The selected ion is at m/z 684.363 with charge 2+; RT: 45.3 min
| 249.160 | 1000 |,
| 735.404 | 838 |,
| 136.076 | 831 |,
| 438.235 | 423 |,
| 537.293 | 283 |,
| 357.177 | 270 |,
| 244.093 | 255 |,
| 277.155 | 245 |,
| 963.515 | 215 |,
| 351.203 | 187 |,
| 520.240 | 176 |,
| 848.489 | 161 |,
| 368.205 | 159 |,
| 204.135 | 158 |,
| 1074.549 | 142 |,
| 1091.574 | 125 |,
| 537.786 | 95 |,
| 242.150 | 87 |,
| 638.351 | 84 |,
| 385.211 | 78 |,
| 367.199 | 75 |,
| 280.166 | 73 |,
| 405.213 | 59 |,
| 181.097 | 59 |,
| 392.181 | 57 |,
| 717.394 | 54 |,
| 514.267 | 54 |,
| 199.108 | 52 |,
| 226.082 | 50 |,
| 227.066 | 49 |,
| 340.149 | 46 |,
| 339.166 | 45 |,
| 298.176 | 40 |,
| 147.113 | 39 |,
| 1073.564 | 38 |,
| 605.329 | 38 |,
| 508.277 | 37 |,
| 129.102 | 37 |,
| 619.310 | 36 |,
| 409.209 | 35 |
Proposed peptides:
1. YLQDLPTVSFGK: confident, 99%
Molecular formula: C64H98N14O19
Calculated monoisotopic mass: 1366.7133 Da
Share of listed intensity explained: 87%
Precursor neutral mass: 1366.711 Da
Order not fixed by the main ion series: Y1-L2, T7-V8
Peak assignments: 147.113 is y1 | 204.135 is y2 | 351.203 is y3 | 438.235 is y4 | 638.351 is y6 | 735.404 is y7 | 368.205 is y7++ | 848.489 is y8 | 963.515 is y9 | 1091.574 is y10 | 277.155 is b2 | 405.213 is b3 | 520.240 is b4 | 129.102 is y1-H2O | 717.394 is y7-H2O | 1073.564 is y10-H2O | 1074.549 is y10-NH3 | 249.160 is a2 | 181.097 is int PT-H2O | 199.108 is int PT | 242.150 is int LQ | 244.093 is int QD | 280.166 is int PTV-H2O | 298.176 is int PTV | 357.177 is int LQD | 385.211 is int PTVS | 136.076 is imm(Y)

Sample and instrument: Sample details: run type: standard. Peptides were fragmented with HCD. The peptides are synthetic standards.